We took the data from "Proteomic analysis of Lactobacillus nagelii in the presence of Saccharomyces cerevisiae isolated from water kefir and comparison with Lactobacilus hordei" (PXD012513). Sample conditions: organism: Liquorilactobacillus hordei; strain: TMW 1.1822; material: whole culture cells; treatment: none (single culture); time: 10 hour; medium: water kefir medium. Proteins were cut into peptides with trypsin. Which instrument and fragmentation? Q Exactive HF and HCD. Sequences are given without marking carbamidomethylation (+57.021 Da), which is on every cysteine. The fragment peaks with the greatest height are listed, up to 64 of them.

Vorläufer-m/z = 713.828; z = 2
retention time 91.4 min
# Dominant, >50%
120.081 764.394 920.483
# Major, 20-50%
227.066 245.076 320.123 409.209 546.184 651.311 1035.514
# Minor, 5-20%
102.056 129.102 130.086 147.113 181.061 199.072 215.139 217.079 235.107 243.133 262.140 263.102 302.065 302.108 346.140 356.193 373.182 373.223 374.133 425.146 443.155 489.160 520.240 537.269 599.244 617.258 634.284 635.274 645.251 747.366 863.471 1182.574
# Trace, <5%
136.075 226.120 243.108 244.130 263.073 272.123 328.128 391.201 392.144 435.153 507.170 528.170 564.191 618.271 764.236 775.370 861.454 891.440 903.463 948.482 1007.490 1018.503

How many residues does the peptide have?
The peptide has 12 residues.

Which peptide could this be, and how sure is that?
EDFDGVLNQFDK (firm)

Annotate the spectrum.
a1 102.056 | imm. F 120.081 | y1-H2O 129.102 | y1-NH3 130.086 | y1 147.113 | a2 217.079 | b2-H2O 227.066 | internal-DF-CO 235.107 | internal-NQ 243.108 | y2-H2O 244.130 | b2 245.076 | y2 262.140 | internal-DF 263.102 | internal-DGV 272.123 | internal-FDG 320.123 | internal-LNQ 356.193 | b3-H2O 374.133 | y3-H2O 391.201 | b3 392.144 | y3 409.209 | internal-DFDG 435.153 | b4-H2O 489.160 | b4 507.170 | y4-NH3 520.240 | y4 537.269 | b5-H2O 546.184 | b5 564.191 | y5-NH3 634.284 | b6-H2O 645.251 | y5 651.311 | y6-NH3 747.366 | y6 764.394 | y7 863.471 | y8-NH3 903.463 | y8 920.483 | y9-NH3 1018.503 | y9 1035.514 | y10 1182.574